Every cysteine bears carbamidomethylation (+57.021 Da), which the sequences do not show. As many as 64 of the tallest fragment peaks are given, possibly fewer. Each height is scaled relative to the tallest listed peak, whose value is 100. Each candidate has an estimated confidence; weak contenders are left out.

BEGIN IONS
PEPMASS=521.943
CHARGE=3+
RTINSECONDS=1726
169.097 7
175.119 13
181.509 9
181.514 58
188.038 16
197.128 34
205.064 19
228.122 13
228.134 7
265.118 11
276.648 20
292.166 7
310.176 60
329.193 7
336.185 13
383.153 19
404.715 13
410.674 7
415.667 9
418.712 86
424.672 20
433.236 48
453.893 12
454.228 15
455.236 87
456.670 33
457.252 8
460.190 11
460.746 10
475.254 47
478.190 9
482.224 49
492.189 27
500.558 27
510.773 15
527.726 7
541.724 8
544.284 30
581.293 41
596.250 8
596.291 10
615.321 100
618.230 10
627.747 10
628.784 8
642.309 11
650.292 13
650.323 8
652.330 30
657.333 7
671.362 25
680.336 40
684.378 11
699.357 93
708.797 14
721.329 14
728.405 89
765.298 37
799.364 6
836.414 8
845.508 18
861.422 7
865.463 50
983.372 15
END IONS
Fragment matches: 175.12 = y1 | 329.19 = y3 | 457.25 = y4 | 544.28 = y5 | 615.32 = y6 | 728.41 = y7 | 865.46 = y8 | 433.24 = y8 2+ | 455.24 = b4 | 228.12 = b4 2+ | 276.65 = b5 2+ | 699.36 = b6 | 836.41 = b7 | 418.71 = b7 2+ | 475.25 = b8 2+ | 510.77 = b9 2+ | 652.33 = y12-NH3 2+ | 671.36 = a6
Top candidate: RSPNPFHLASQGPR - 99%
Modifications: none; Chemical formula: C68H106N24O19; Calculated mass: 1562.8066 Da; Explained intensity: 49%; Bond coverage: 9 of 13; Protein match: Pherophorin domain-containing protein (CHLRE_11g482952v5, A0A2K3D8W3); Measured neutral mass: 1562.807 Da; Residues whose order the peaks leave open: R1-N4, G12-P13
Likely co-fragmented peptide: FCRDADM[+15.9949]AVGDYK (3+), giving 310.18 = y2 | 482.22 = y4 | 581.29 = y5 | 765.30 = b6 | 799.36 = y7 | 983.37 = b8

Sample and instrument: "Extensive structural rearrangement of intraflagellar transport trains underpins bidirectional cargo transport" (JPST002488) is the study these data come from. This one is from Chlamydomonas reinhardtii. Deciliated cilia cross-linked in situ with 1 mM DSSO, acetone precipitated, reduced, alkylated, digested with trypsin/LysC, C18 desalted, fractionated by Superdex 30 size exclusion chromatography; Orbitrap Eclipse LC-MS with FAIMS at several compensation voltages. Conditions of this sample: strain: CC-4422 (dhc1b-3, mt+); genotype: dhc1b-3 temperature-sensitive dynein-2 heavy chain mutant; material: cilia; treatment: 34 °C for 10 hours, in situ DSSO cross-linking; medium: Tris-acetate-phosphate (TAP); extract: DSSO cross-linked peptides, size exclusion chromatography fraction; fraction: SEC B12. enzyme=trypsin. MS/MS acquired on Orbitrap Eclipse.